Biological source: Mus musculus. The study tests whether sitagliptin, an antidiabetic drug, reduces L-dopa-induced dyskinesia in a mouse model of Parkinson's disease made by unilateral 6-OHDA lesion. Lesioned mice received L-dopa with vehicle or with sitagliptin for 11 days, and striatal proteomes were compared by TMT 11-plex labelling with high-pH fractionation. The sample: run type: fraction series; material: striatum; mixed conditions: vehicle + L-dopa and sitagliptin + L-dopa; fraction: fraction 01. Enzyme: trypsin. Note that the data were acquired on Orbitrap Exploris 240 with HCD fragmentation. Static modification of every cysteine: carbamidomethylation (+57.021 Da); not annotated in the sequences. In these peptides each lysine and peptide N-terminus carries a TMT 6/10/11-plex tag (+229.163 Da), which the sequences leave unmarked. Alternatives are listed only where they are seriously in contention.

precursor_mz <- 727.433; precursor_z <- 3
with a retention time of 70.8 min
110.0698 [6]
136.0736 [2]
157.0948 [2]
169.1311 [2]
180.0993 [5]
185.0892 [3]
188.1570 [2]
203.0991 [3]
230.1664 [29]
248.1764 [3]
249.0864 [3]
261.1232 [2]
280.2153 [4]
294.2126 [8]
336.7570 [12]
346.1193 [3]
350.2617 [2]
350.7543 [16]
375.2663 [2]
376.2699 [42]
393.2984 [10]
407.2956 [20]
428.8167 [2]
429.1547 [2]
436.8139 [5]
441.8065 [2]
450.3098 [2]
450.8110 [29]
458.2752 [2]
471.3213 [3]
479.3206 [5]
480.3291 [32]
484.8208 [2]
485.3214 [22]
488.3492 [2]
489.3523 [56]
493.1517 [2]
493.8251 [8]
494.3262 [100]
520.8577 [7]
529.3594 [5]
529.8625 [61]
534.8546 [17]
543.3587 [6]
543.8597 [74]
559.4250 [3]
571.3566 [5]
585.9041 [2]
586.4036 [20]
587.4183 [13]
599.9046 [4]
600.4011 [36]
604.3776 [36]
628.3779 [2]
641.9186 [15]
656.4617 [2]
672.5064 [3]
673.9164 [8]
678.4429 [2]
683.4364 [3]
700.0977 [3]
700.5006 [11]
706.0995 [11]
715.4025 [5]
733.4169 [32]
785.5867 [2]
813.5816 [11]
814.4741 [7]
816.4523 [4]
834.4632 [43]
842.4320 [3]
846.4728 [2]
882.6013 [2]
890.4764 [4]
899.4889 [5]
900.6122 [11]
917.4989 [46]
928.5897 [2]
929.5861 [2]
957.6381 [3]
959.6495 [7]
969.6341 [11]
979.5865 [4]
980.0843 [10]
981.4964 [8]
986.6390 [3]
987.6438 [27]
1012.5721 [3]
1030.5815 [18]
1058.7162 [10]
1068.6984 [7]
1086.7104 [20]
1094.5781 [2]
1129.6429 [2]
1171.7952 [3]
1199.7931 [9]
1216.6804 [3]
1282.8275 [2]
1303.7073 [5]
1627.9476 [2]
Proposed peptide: KIISSVIM(+15.99)TEDIK
Posterior probability: 99%
Elemental formula: C89[13C]12H177N18[15N]3O28S
Theoretical neutral mass: 2179.3106 Da
Share of listed intensity explained: 73%
Bonds covered: 12 of 12
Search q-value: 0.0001
Protein match: Eukaryotic translation initiation factor 4 gamma 1 (Eif4g1, Q6NZJ6)
Location: 718-730
Measured neutral mass: 2179.277 Da
Order not fixed by the main ion series: none
Identified fragments:
| m/z | ion |
|---|---|
| 230.17 | tag ion |
| 249.09 | internal M(+15.99)T |
| 261.12 | internal IM(+15.99) |
| 294.21 | b1++ |
| 346.12 | internal TED |
| 350.75 | b2++ |
| 376.27 | y1 |
| 407.30 | b3++ |
| 441.81 | b4-H2O++ |
| 450.81 | b4++ |
| 485.32 | b5-H2O++ |
| 489.35 | y2 |
| 493.15 | internal M(+15.99)TED |
| 494.33 | b5++ |
| 534.85 | b6-H2O++ |
| 543.86 | b6++ |
| 559.43 | a1 |
| 587.42 | b1 |
| 600.40 | b7++ |
| 604.38 | y3 |
| 672.51 | a2 |
| 673.92 | b8++ |
| 700.50 | b2 |
| 706.10 | prec-CH4SO+++ |
| 715.40 | y4-H2O |
| 733.42 | y4 |
| 785.59 | a3 |
| 813.58 | b3 |
| 816.45 | y5-H2O |
| 834.46 | y5 |
| 846.47 | b11++ |
| 882.60 | b4-H2O |
| 900.61 | b4 |
| 917.50 | y6-CH4SO |
| 959.65 | a5 |
| 969.63 | b5-H2O |
| 981.50 | y6 |
| 987.64 | b5 |
| 1030.58 | y7-CH4SO |
| 1058.72 | a6 |
| 1068.70 | b6-H2O |
| 1086.71 | b6 |
| 1094.58 | y7 |
| 1129.64 | y8-CH4SO |
| 1171.80 | a7 |
| 1199.79 | b7 |
| 1216.68 | y9-CH4SO |
| 1282.83 | b8-CH4SO |
| 1303.71 | y10-CH4SO |
| 1627.95 | b11-CH4SO |